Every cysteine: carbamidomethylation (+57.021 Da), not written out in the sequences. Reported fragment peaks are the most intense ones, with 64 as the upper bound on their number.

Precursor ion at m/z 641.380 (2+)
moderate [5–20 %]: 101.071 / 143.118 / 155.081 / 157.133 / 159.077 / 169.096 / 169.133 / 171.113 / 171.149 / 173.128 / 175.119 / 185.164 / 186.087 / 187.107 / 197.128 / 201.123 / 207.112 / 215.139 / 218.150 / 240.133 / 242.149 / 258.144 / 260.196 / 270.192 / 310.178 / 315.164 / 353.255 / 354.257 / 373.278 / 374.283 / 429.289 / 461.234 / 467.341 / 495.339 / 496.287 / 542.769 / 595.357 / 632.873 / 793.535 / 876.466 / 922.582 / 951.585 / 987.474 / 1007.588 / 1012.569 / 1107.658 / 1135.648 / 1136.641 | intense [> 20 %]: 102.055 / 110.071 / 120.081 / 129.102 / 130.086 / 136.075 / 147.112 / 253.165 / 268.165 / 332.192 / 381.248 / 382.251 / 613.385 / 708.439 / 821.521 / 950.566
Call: LRPEVLLEGQK, high, 99%
Modifications: none
Explained intensity: 47%
Backbone bonds with an ion: 8 of 10
Neutral mass: 1280.745 Da
Stretches of unproven order: L1-R2, P3-E4
Identified fragments:
147.112: y1
332.192: y3
461.234: y4
1012.569: y9
270.192: b2
496.287: b4
595.357: b5
708.439: b6
821.521: b7
950.566: b8
1007.588: b9
1135.648: b10
129.102: y1-18
130.086: y1-17
258.144: y2-17
315.164: y3-17
253.165: b2-17
632.873: parent-17^2+
101.071: immonium Q
102.055: immonium E
1136.641: b10 isotope

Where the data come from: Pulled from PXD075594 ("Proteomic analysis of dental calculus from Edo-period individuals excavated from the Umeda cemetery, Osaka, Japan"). Sample details: organism: Homo sapiens; material: dental calculus (archaeological). Digestion: trypsin. Fragment spectra were generated by HCD and measured on Q Exactive Plus.